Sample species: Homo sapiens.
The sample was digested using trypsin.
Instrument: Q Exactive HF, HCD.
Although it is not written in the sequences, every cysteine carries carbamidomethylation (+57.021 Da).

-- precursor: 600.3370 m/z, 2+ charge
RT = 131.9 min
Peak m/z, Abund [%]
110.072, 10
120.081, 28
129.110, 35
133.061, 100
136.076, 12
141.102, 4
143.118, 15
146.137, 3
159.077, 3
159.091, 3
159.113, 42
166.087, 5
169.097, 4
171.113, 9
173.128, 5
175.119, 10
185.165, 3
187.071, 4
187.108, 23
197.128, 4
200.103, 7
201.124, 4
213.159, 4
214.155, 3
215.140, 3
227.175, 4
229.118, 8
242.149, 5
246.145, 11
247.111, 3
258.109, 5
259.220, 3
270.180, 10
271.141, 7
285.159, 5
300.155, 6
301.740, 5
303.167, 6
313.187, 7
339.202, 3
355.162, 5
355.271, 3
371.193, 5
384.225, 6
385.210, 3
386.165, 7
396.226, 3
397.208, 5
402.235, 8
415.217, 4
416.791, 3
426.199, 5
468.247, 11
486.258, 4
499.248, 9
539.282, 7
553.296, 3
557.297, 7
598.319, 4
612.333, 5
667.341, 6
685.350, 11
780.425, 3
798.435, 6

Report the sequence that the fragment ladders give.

The 2+ precursor ion, m/z 600.3370, has neutral mass 1198.659 Da.

y fragments, read from the C-terminus, starting with one water and one proton (19.018):
y1 133.061: +114.043 = N
y2 246.145: +113.084 = L/I
y3 303.167: +57.022 = G
y4 402.235: +99.068 = V
From the final y ion to the full peptide (MH+): 797.43 = unidentified residues

The b ladder begins at 1.007 (a proton) and is read from the N-terminus:
b2 187.108: +186.101 = a gap that fits S + V (order open)
b4 415.217: +228.109 = a gap that fits D + L/I, or E + V, or M + P (order open)
b5 486.258: +71.041 = A
b6 557.297: +71.039 = A
b7 685.350: +128.053 = Q
b8 798.435: +113.085 = L/I

Together the steps give [gap 186.101][gap 228.109]AAQLVGLN, with each open stretch written as its mass. Read L as L or I.

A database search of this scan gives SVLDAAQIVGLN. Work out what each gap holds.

186.101 = SV (calculated 186.100)
228.109 = LD (calculated 228.111)
Calculated mass 1198.656 Da; observed 1198.659 Da.

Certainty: high
Fragment annotation: 133.06 [y1], 143.12 [internal GL-CO], 159.08 [internal DA-CO], 159.11 [a2], 169.10 [b2-H2O], 171.11 [internal GL], 185.17 [internal VL-CO], 187.07 [internal DA], 187.11 [b2], 200.10 [internal AQ], 213.16 [internal VL], 214.16 [internal QI-CO], 229.12 [y2-NH3], 242.15 [internal QI], 246.15 [y2], 258.11 [internal DAA], 270.18 [internal IVG], 271.14 [internal AAQ], 300.16 [internal LDA], 303.17 [y3], 313.19 [internal AQI], 371.19 [internal LDAA], 384.23 [y4-H2O], 385.21 [y4-NH3], 386.17 [internal DAAQ], 397.21 [b4-H2O], 402.24 [y4], 415.22 [b4], 468.25 [b5-H2O], 486.26 [b5], 539.28 [b6-H2O], 557.30 [b6], 667.34 [b7-H2O], 685.35 [b7], 780.43 [b8-H2O], 798.44 [b8]